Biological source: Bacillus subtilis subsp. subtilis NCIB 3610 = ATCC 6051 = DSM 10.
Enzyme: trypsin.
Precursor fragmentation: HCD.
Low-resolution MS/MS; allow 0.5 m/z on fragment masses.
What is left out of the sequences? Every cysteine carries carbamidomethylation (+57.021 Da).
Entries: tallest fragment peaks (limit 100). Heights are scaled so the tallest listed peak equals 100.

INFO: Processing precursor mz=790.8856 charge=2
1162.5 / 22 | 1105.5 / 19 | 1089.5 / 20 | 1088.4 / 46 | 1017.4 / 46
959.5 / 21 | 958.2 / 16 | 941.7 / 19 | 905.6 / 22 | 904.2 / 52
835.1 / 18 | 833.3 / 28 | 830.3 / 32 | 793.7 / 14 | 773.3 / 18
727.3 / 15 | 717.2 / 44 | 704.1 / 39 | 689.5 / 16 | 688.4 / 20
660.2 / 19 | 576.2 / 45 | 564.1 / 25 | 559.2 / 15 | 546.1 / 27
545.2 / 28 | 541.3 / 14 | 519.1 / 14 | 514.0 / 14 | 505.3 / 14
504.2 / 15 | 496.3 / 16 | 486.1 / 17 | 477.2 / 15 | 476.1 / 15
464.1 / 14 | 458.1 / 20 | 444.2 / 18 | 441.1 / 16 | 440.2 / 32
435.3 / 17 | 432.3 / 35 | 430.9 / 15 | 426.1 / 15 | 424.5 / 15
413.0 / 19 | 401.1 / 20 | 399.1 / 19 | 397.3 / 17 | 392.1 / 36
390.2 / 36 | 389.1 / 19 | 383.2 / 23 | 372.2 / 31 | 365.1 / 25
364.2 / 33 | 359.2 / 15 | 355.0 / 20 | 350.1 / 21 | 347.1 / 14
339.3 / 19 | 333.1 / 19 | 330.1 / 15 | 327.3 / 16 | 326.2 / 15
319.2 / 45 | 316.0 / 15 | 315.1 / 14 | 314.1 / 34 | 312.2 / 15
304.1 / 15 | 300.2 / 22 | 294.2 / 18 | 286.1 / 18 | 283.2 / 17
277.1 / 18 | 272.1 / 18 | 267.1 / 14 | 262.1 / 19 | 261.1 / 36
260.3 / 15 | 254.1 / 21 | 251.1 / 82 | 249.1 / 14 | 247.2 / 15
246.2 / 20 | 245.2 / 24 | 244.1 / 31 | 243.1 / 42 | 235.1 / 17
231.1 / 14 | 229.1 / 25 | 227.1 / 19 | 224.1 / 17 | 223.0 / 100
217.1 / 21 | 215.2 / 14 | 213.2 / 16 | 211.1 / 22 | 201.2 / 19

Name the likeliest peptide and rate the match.
SYLEALAEGAWENK
Probability: 99%

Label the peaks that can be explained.
223.0 (a_2), 243.1 (y_2-H2O), 251.1 (b_2), 261.1 (y_2), 364.2 (b_3), 390.2 (y_3), 564.1 (b_5), 576.2 (y_4), 704.1 (y_6), 833.3 (y_7), 904.2 (y_8), 1017.4 (y_9), 1088.4 (y_10), 1089.5 (y_10 M+1)

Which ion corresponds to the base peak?
The ion observed at m/z 223.0 is a_2. It represents the first 2 residues (SY), charge 1+, minus CO.